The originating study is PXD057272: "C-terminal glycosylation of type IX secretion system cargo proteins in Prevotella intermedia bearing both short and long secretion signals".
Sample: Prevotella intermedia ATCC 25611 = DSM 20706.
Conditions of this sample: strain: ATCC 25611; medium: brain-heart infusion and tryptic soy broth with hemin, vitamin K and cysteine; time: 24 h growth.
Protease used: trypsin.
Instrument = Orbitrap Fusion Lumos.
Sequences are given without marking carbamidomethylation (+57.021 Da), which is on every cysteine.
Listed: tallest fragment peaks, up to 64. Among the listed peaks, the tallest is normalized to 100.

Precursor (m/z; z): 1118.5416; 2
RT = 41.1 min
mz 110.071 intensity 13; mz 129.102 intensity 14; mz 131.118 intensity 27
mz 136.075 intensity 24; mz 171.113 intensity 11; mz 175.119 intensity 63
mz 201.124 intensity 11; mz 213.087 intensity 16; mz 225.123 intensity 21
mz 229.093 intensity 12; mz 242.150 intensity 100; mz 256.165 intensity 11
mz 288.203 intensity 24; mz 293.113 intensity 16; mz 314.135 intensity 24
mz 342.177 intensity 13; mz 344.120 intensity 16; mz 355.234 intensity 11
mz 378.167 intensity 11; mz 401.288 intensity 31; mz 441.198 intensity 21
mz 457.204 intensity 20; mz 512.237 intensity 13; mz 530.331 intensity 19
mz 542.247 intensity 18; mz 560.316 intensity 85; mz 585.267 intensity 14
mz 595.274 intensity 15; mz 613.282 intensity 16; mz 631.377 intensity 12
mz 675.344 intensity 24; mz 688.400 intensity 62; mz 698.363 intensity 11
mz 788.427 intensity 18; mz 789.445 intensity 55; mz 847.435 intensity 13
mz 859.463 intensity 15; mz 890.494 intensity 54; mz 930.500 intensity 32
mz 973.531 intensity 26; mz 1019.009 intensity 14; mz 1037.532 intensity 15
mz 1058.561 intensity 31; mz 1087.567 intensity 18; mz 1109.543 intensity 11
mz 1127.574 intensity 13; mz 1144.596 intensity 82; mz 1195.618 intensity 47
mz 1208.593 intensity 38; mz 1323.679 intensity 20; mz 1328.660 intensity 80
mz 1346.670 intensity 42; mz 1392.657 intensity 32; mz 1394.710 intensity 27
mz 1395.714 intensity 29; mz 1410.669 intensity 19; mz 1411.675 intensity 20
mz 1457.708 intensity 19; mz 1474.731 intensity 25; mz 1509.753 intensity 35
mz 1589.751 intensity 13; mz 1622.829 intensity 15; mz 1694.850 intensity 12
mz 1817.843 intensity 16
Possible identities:
- LQLGGNDQW(+15.99)GNM(+15.99)TTGTELIR: 0.90
Mods: oxidation on W9 and oxidation on M12
Molecular formula: C93H150N28O34S
Monoisotopic mass: 2235.0590 Da
Precursor error: +4.3 ppm
Share of listed intensity explained: 49%
Cleavages seen: 13 of 19
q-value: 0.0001
Organism: Prevotella intermedia
Measured neutral mass: 2235.069 Da
Peak labels: 175.119 = y1 | 225.123 = b2-NH3 | 229.093 = GGN internal | 242.150 = b2 | 288.203 = y2 | 342.177 = LGGN internal | 344.120 = GGND internal | 355.234 = b3 | 401.288 = y3 | 530.331 = y4 | 631.377 = y5 | 688.400 = y6 | 789.445 = y7 | 890.494 = y8 | 973.531 = y9-CH4SO | 1037.532 = y9 | 1144.596 = y11-CH4SO | 1208.593 = y11 | 1346.670 = y12-CH4SO | 1392.657 = y12-H2O | 1410.669 = y12 | 1411.675 = y12 13C | 1474.731 = y13-CH4SO | 1589.751 = y14-CH4SO | 1817.843 = y17-CH4SO